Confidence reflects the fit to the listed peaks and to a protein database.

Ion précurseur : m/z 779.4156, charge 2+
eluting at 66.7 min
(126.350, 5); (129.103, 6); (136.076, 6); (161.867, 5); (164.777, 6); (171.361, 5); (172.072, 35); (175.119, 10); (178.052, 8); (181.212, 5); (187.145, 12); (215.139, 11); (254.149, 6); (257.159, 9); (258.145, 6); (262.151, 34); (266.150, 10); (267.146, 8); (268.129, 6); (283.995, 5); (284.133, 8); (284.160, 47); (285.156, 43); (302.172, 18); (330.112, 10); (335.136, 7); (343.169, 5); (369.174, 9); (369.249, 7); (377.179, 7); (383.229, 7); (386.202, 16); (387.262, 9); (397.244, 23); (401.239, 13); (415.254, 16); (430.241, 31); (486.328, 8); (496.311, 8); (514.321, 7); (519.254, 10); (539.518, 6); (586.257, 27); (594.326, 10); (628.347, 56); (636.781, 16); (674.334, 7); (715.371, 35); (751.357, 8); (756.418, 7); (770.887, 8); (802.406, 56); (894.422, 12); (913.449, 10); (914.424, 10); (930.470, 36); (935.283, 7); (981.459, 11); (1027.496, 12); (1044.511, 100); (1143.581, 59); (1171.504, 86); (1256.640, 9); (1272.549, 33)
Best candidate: LSTIVNQSSPTPASR
ID confidence: 99%
Lower-ranked matches: none in contention
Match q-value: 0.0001; Source protein: Serine/threonine-protein kinase GIN4 (GIN4, Q12263); Neutral mass: 1556.817 Da; Residues the ladder does not order: L1-T3, P10-T11, P12-A13
Peak assignments:
(126.350, 5) <n/a>; (129.103, 6) <n/a>; (136.076, 6) <n/a>; (161.867, 5) <n/a>; (164.777, 6) <n/a>; (171.361, 5) <n/a>; (172.072, 35) <n/a>; (175.119, 10) <y1>; (178.052, 8) <n/a>; (181.212, 5) <n/a>; (187.145, 12) <internal-TI-CO>; (215.139, 11) <internal-TI>; (254.149, 6) <n/a>; (257.159, 9) <n/a>; (258.145, 6) <n/a>; (262.151, 34) <y2>; (266.150, 10) <n/a>; (267.146, 8) <n/a>; (268.129, 6) <n/a>; (283.995, 5) <n/a>; (284.133, 8) <n/a>; (284.160, 47) <b3-H2O>; (285.156, 43) <n/a>; (302.172, 18) <b3>; (330.112, 10) <n/a>; (335.136, 7) <n/a>; (343.169, 5) <n/a>; (369.174, 9) <n/a>; (369.249, 7) <n/a>; (377.179, 7) <n/a>; (383.229, 7) <n/a>; (386.202, 16) <n/a>; (387.262, 9) <a4>; (397.244, 23) <b4-H2O>; (401.239, 13) <internal-STIV>; (415.254, 16) <b4>; (430.241, 31) <y4>; (486.328, 8) <a5>; (496.311, 8) <b5-H2O>; (514.321, 7) <b5>; (519.254, 10) <n/a>; (539.518, 6) <n/a>; (586.257, 27) <n/a>; (594.326, 10) <n/a>; (628.347, 56) <y6>; (636.781, 16) <n/a>; (674.334, 7) <n/a>; (715.371, 35) <y7>; (751.357, 8) <n/a>; (756.418, 7) <b7>; (770.887, 8) <parent-NH3(2+)>; (802.406, 56) <y8>; (894.422, 12) <n/a>; (913.449, 10) <b9-NH3>; (914.424, 10) <n/a>; (930.470, 36) <y9>; (935.283, 7) <n/a>; (981.459, 11) <n/a>; (1027.496, 12) <y10-NH3>; (1044.511, 100) <y10>; (1143.581, 59) <y11>; (1171.504, 86) <n/a>; (1256.640, 9) <y12>; (1272.549, 33) <n/a>

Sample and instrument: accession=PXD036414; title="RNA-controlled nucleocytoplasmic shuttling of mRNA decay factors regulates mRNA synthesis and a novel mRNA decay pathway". Organism of origin: Saccharomyces cerevisiae. Sample conditions: treatment: anti-FLAG pull-down (bait Xrn1-FLAG); extract: SDS-PAGE in-gel tryptic digest. The digest was prepared with trypsin. Mass spectrometer Q Exactive, fragmentation HCD.